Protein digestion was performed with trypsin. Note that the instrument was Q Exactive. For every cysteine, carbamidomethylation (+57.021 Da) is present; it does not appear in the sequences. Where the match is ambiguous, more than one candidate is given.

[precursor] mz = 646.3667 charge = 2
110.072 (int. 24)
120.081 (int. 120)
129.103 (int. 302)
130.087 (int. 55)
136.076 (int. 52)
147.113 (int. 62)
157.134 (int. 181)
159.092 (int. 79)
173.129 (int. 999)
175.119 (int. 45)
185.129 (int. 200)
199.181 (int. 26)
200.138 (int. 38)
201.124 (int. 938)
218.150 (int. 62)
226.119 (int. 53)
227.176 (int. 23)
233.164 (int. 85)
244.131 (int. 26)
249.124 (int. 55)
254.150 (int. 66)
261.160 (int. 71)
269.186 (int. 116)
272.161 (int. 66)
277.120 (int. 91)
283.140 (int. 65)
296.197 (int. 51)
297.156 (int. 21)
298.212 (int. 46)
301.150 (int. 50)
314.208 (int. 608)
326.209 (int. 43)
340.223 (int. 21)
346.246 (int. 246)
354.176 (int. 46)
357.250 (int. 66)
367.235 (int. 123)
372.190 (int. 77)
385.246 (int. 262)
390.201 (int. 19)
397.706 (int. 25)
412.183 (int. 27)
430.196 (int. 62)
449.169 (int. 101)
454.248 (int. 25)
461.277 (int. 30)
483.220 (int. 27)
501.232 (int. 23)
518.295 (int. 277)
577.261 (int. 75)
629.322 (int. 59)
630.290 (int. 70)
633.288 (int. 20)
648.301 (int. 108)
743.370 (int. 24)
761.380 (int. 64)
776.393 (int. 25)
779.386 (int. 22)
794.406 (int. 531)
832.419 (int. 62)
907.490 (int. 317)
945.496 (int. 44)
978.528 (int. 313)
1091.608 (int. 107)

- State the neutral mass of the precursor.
  From (m/z − 1.00728) × 2 we get 1290.719 Da.

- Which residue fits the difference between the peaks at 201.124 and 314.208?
  Difference 113.084, in line with leucine or isoleucine (L/I) (residue mass 113.084).

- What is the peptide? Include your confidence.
  SLLAIFEGDKAK [very strong]

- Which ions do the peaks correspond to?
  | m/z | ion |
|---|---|
| 147.113 | y1 |
| 218.150 | y2 |
| 346.246 | y3 |
| 461.277 | y4 |
| 518.295 | y5 |
| 794.406 | y7 |
| 397.706 | y7²⁺ |
| 907.490 | y8 |
| 454.248 | y8²⁺ |
| 978.528 | y9 |
| 1091.608 | y10 |
| 201.124 | b2 |
| 314.208 | b3 |
| 385.246 | b4 |
| 129.103 | y1-H2O |
| 130.087 | y1-NH3 |
| 200.138 | y2-H2O |
| 629.322 | y6-H2O |
| 776.393 | y7-H2O |
| 296.197 | b3-H2O |
| 367.235 | b4-H2O |
| 173.129 | a2 |
| 357.250 | a4 |
| 157.134 | internal LA-CO |
| 185.129 | internal LA |
| 199.181 | internal LL-CO |
| 227.176 | internal LL |
| 233.164 | internal IF-CO |
| 244.131 | internal DK |
| 249.124 | internal FE-CO |
| 261.160 | internal IF |
| 277.120 | internal FE |
| 298.212 | internal LLA |
| 301.150 | internal GDK |
| 372.190 | internal GDKA |
| 390.201 | internal IFE |
| 430.196 | internal EGDK |
| 449.169 | internal FEGD |
| 120.081 | imm(F) |

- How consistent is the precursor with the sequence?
  Taking 646.3665 as the calculated m/z, the error equals +0.4 ppm.

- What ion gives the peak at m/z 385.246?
  You are looking at b4 at m/z 385.246, which corresponds to the first 4 residues (SLLA), charge 1+.

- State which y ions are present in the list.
  y1, y2, y3, y4, y5, y7, y8, y9 and y10.

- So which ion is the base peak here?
  m/z: 173.129 | Ion: a2 | Description: the first 2 residues (SL), charge 1+, minus CO